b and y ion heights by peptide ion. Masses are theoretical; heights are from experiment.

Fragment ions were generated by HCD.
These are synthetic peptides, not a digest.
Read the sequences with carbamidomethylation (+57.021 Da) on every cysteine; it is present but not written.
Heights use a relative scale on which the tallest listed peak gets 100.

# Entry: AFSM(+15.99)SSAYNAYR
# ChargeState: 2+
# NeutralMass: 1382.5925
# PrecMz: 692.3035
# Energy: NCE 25
175.119  11 [y1]; 219.113  28 [b2]; 306.145  17 [b3]; 338.182  14 [y2]; 409.219  12 [y3];
453.180  8 [b4]; 523.262  24 [y4]; 539.735  15 [y9^2]; 540.212  5 [b5]; 583.251  74 [y10^2];
627.244  3 [b6]; 656.785  17 [y11^2]; 686.326  40 [y5]; 698.281  4 [b7]; 757.363  41 [y6];
844.395  54 [y7]; 861.345  2 [b8]; 931.427  100 [y8]; 975.388  1 [b9]; 1046.425  3 [b10];
1078.462  19 [y9]; 1165.494  48 [y10]; 1209.488  1 [b11]
//

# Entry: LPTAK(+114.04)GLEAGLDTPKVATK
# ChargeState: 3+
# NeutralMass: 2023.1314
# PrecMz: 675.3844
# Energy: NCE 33
147.113  33 [y1]; 211.144  25 [b2]; 248.160  26 [y2]; 312.192  14 [b3]; 319.198  24 [y3];
322.211  17 [y6^2]; 372.734  14 [y7^2]; 383.229  7 [b4]; 418.266  25 [y4]; 430.248  12 [y8^2];
486.790  7 [y9^2]; 515.301  22 [y10^2]; 546.361  8 [y5]; 550.819  18 [y11^2]; 615.340  6 [y12^2];
625.367  26 [b5]; 643.414  100 [y6]; 682.388  29 [b6]; 700.393  19 [y14^2]; 744.461  54 [y7];
795.472  12 [b7]; 821.462  18 [y15^2]; 853.478  13 [b16^2]; 856.981  19 [y16^2]; 859.488  94 [y8];
907.505  20 [y17^2]; 924.515  20 [b8]; 956.031  12 [y18^2]; 972.572  17 [y9]; 995.552  12 [b9];
1029.594  59 [y10]; 1052.573  30 [b10]; 1100.631  34 [y11]; 1229.674  13 [y12]; 1381.732  7 [b13];
1399.779  21 [y14]
//

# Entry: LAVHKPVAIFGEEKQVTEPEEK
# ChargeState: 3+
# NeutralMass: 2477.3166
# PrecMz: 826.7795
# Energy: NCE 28
147.113  11 [y1]; 185.128  10 [b2]; 276.155  14 [y2]; 421.256  14 [b4]; 502.251  45 [y4];
549.351  24 [b5]; 608.806  11 [y10^2]; 696.388  7 [b13^2]; 760.435  10 [b14^2]; 775.373  12 [y13^2];
824.464  12 [b15^2]; 831.409  12 [y7]; 924.523  9 [b17^2]; 929.593  10 [b9]; 959.468  15 [y8];
965.494  100 [y17^2]; 989.044  25 [b18^2]; 1029.541  35 [y18^2]; 1098.071  15 [y19^2]; 1166.613  9 [b21^2];
1549.738  9 [y13]
//

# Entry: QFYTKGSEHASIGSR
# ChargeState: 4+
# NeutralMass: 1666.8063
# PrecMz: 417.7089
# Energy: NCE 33
175.119  51 [y1]; 243.133  5 [y7^3]; 262.151  7 [y2]; 286.147  6 [y8^3]; 319.172  73 [y3];
364.196  22 [y7^2]; 376.863  5 [y11^3]; 410.546  9 [y12^3]; 428.717  3 [y8^2]; 432.257  34 [y4];
464.900  9 [y13^3]; 472.233  8 [y9^2]; 500.744  63 [y10^2]; 519.289  100 [y5]; 564.791  34 [y11^2];
590.326  71 [y6]; 615.315  23 [y12^2]; 727.385  13 [y7]; 856.427  4 [y8]; 943.459  4 [y9];
1000.481  12 [y10]
//

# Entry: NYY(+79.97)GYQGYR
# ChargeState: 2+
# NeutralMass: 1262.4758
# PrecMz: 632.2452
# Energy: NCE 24
175.119  7 [y1]; 278.114  34 [b2]; 338.182  4 [y2]; 395.204  31 [y3]; 521.143  14 [b3];
523.262  18 [y4]; 575.224  53 [y8^2]; 578.165  5 [b4]; 686.326  9 [y5]; 741.228  4 [b5];
743.347  53 [y6]; 869.287  4 [b6]; 986.377  100 [y7]; 1149.440  3 [y8]
//

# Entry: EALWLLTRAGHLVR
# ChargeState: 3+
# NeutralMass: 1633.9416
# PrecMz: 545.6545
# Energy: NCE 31
175.119  6 [y1]; 201.087  15 [b2]; 262.669  2 [y4^2]; 274.187  4 [y2]; 314.171  5 [b3];
387.271  2 [y3]; 404.749  2 [y7^2]; 455.272  16 [y8^2]; 500.250  2 [b4]; 511.815  53 [y9^2];
524.330  1 [y4]; 568.357  100 [y10^2]; 581.352  2 [y5]; 652.389  4 [y6]; 661.396  76 [y11^2];
717.938  29 [y12^2]; 753.457  5 [y13^2]
//